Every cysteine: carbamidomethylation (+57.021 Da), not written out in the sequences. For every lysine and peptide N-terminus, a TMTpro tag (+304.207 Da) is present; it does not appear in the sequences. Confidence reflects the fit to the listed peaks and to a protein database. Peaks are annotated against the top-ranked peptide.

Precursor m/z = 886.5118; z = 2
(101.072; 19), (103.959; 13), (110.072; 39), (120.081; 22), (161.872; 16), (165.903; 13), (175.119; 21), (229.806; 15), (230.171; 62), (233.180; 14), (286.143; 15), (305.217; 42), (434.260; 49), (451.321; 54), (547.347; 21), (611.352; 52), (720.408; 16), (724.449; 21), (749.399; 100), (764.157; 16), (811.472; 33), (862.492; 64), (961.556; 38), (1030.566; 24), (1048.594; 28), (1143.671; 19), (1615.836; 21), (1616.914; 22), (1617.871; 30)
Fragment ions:
305.217  tag ion
434.260  b1
451.321  y1
547.347  b2
611.352  y2
724.449  y3
749.399  b4
811.472  y4
862.492  b5
961.556  b6
1030.566  b7-H2O
1048.594  b7
1143.671  b8-H2O
Peptide candidates:
* ELSDLVSICK - 99%
Modified residues: only the fixed ones
Molecular formula: C65[13C]14H136N14[15N]4O24S
Monoisotopic mass: 1771.0047 Da
Precursor error: +2.5 ppm
Matched intensity: 61%
Cleavages seen: 8 of 9
Protein match: Inactive phospholipase C-like protein 1 (Plcl1, Q3USB7)
Species: Mus musculus
Precursor neutral mass: 1771.009 Da

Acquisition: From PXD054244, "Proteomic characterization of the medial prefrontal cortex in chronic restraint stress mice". Biological source: Mus musculus. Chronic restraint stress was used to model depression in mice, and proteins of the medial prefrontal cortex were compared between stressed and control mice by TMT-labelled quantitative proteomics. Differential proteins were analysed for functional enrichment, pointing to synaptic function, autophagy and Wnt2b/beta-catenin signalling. Experimental condition: material: medial prefrontal cortex. Protein cleavage by trypsin. The instrument in this experiment was Orbitrap Fusion Lumos.